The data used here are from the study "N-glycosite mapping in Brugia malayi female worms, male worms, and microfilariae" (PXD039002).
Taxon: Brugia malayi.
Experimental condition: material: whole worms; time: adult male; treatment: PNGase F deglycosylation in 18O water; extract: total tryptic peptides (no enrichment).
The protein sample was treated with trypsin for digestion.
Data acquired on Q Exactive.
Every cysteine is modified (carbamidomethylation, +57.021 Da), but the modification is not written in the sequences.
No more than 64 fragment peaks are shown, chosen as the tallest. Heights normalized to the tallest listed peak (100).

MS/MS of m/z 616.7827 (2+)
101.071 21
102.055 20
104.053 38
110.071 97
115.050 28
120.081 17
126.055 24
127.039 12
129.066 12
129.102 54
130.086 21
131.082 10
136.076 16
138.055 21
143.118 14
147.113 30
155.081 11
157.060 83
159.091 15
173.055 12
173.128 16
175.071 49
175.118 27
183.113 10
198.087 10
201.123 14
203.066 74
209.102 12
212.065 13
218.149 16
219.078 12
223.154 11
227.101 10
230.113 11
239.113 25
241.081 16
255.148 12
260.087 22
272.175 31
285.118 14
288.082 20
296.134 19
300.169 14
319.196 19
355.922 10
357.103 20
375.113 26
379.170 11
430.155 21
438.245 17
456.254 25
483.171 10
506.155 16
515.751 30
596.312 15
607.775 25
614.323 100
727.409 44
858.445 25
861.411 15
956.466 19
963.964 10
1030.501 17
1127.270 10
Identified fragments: 147.113 y1+; 218.149 y2+; 319.196 y3+; 456.254 y4+; 614.323 y6+; 727.409 y7+; 858.445 y8+; 1030.501 y10+; 515.751 y10++; 203.066 b2+; 260.087 b3+; 375.113 b4+; 506.155 b5+; 129.102 y1-H2O+; 130.086 y1-NH3+; 201.123 y2-NH3+; 438.245 y4-H2O+; 596.312 y6-H2O+; 357.103 b4-H2O+; 175.071 a2+; 607.775 precursor-H2O++; 173.055 internal-DG; 209.102 internal-AH; 239.113 internal-HT; 288.082 internal-DGD; 296.134 internal-SAH; 104.053 Imm-M; 110.071 Imm-H
Candidates:
* SDGDMISAHTAK: 99%
PTMs: none
Monoisotopic mass: 1231.5503 Da
Precursor error: +0.4 ppm
Backbone bonds with an ion: 9 of 11
Precursor neutral mass: 1231.551 Da
Stretches of unproven order: S1-D2, S7-A8